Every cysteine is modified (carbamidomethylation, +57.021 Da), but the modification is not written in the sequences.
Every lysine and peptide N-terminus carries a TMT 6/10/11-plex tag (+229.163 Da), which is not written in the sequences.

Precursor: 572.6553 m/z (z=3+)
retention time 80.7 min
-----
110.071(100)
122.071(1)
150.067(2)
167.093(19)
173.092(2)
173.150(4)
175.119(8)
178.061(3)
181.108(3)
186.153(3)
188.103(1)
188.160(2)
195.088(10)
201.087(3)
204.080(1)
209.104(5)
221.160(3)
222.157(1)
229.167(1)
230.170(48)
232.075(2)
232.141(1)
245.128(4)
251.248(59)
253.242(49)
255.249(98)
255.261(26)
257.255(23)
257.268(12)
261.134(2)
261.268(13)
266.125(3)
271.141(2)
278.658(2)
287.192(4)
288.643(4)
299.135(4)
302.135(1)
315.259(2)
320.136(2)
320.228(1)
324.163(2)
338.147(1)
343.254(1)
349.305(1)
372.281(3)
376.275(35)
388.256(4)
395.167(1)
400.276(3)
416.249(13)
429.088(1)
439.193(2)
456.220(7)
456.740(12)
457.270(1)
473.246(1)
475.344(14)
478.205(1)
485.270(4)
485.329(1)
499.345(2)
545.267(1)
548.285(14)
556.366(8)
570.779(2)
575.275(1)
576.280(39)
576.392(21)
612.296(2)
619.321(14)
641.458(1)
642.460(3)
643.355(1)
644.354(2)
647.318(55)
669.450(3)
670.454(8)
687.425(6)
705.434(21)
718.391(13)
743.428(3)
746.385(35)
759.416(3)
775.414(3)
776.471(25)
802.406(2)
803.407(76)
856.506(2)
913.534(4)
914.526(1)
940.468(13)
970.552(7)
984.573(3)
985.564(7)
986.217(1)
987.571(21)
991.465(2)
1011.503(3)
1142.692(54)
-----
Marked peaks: imm H 110.071, int GH-CO 167.093, int AE-CO 173.092, int HA-CO 181.108, int GH 195.088, int AE 201.087, int CA-CO 204.080, int HA 209.104, whole tag 230.170, int CA 232.075, int GHA 266.125, int AET 302.135, int HAE-H2O 320.136, int HAE 338.147, y1 376.275, a1 388.256, int GHAE 395.167, b1 416.249, int HAET 439.193, y6²⁺ 457.270, y2 475.344, a2 548.285, b8²⁺ 570.779, b2 576.280, y3 576.392, b9-H2O²⁺ 612.296, a3 619.321, b3 647.318, y4-H2O 687.425, y4 705.434, a4 718.391, b4 746.385, a5 775.414, y5 776.471, b5 803.407, y6 913.534, b6 940.468, y7 970.552, b7 1011.503
Candidate: WCAVGHAETVK (0.90)
Modifications: only the fixed ones
Calculated monoisotopic mass: 1714.9231 Da
Matched intensity: 55%
Backbone bonds with an ion: 10 of 10
Species: Cyprinodon variegatus
Order not shown by the fragments: none

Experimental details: In terms of species, the sample is from Cyprinodon variegatus. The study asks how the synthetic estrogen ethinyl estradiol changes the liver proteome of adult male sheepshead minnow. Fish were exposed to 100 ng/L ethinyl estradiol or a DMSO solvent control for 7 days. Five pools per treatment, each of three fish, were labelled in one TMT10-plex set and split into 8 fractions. Digestion enzyme: trypsin. Mass spectrometer used: LTQ Orbitrap Elite.